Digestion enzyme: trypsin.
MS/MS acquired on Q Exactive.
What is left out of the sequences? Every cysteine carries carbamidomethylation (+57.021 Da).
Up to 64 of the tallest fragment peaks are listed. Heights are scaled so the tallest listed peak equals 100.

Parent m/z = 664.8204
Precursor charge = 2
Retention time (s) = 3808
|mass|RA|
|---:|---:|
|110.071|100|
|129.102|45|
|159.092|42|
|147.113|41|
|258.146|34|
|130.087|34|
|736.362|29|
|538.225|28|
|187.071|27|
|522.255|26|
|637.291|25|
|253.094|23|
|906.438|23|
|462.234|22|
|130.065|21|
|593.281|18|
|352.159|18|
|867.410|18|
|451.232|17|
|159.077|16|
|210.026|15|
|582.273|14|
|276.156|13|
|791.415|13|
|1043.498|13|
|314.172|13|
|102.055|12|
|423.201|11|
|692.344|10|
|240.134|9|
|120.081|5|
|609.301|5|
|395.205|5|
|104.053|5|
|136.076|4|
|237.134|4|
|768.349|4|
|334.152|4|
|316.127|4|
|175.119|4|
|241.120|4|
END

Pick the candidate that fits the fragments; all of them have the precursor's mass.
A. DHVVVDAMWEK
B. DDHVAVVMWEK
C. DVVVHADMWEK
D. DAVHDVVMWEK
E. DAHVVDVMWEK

Selected: D, DAVHDVVMWEK. Looking at matched b and y ions, we get 9 for A, 10 for B, 7 for C, 15 for D and 11 for E.

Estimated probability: 0.99
Marked peaks:
immonium H: 110.07
y1-H2O: 129.10
immonium W: 159.09
y1: 147.11
a3: 258.15
y1-NH3: 130.09
b7: 736.36
b5: 538.23
b2: 187.07
y8++: 522.26
b6: 637.29
internal HD: 253.09
y7: 906.44
y3: 462.23
y4: 593.28
internal VHD: 352.16
b8: 867.41
internal VHDV: 451.23
a2: 159.08
y2: 276.16
y6: 791.42
y8: 1043.50
internal DVV: 314.17
immonium E: 102.06
b4: 423.20
y5: 692.34
a6: 609.30
a4: 395.21
immonium M: 104.05
internal VH: 237.13
internal WE: 316.13